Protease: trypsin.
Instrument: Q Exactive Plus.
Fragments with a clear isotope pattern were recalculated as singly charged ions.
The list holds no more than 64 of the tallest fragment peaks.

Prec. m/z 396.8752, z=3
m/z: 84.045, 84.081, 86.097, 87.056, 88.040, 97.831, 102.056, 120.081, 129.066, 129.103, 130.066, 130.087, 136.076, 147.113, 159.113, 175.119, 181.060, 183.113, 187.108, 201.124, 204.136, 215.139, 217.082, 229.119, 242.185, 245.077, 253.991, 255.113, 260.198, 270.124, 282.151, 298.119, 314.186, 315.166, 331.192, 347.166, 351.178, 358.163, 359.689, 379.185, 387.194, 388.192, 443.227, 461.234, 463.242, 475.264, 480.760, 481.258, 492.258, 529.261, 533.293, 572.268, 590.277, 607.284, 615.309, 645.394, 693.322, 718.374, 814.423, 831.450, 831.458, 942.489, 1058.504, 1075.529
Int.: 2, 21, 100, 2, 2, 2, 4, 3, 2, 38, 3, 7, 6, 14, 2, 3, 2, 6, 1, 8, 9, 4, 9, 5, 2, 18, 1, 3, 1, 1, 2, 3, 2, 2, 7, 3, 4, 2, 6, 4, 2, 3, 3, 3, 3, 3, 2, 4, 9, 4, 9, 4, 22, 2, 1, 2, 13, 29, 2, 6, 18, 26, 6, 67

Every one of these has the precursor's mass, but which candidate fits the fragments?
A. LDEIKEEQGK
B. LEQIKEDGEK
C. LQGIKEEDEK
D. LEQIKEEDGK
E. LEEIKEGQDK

Answer A: LDEIKEEQGK.

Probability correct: 0.99
Ion assignments: 84.05 immonium E-H2O | 84.08 immonium K-NH3 | 86.10 immonium L/I | 88.04 immonium D | 102.06 immonium E | 129.10 y(1)-H2O | 130.09 y(1)-NH3 | 147.11 y(1) | 187.11 y(2)-NH3 | 201.12 a(2) | 204.14 y(2) | 217.08 int(DE-CO) | 229.12 b(2) | 242.19 int(IK) | 245.08 int(DE) | 315.17 y(3)-NH3 | 351.18 y(6)-NH3(2+) | 358.16 b(3) | 359.69 y(6)(2+) | 443.23 y(4)-H2O | 461.23 y(4) | 480.76 y(8)(2+) | 529.26 y(9)-H2O(2+) | 572.27 y(5)-H2O | 590.28 y(5) | 718.37 y(6) | 814.42 y(7)-NH3 | 831.46 y(7) | 942.49 y(8)-H2O | 1058.50 y(9)-NH3 | 1075.53 y(9)